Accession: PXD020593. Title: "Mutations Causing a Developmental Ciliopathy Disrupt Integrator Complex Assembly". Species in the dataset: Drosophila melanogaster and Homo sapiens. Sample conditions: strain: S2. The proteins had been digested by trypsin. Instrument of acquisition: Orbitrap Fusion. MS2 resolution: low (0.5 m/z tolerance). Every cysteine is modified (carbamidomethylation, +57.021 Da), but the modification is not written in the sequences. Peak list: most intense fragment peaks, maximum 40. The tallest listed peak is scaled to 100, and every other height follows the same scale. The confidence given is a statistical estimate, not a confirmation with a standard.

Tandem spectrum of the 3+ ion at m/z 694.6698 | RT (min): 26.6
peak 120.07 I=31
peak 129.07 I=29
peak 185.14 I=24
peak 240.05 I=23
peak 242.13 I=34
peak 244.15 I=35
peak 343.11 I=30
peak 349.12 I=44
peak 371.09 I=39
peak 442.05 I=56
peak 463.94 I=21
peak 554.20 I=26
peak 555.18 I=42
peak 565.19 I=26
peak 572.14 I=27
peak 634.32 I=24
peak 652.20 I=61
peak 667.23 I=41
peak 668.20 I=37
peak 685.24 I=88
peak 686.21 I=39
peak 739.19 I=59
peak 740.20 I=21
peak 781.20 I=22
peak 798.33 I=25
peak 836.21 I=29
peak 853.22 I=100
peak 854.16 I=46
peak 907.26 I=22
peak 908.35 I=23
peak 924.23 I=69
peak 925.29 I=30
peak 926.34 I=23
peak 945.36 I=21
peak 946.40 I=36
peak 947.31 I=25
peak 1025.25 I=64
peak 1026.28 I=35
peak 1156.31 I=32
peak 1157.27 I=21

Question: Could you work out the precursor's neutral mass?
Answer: 2080.988 Da, i.e. (m/z − 1.00728) × 3.

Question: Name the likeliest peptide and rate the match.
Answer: QQMALLIQMTANSSTDSSR 99%

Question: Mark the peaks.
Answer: 129.07 b2++, 240.05 b2-NH3, 349.12 y3, 442.05 b4-NH3, 463.94 y4, 554.20 b5-H2O, 555.18 b5-NH3, 565.19 y5, 572.14 b5, 652.20 y6, 667.23 b6-H2O, 685.24 b6, 686.21 b6 isotope, 739.19 y7, 740.20 y7 isotope, 798.33 b7, 836.21 y8-NH3, 853.22 y8, 854.16 y8 isotope, 907.26 y9-NH3, 908.35 b8-H2O, 924.23 y9, 925.29 y9 isotope, 945.36 b18-H2O++, 1025.25 y10, 1026.28 y10 isotope, 1156.31 y11, 1157.27 y11 isotope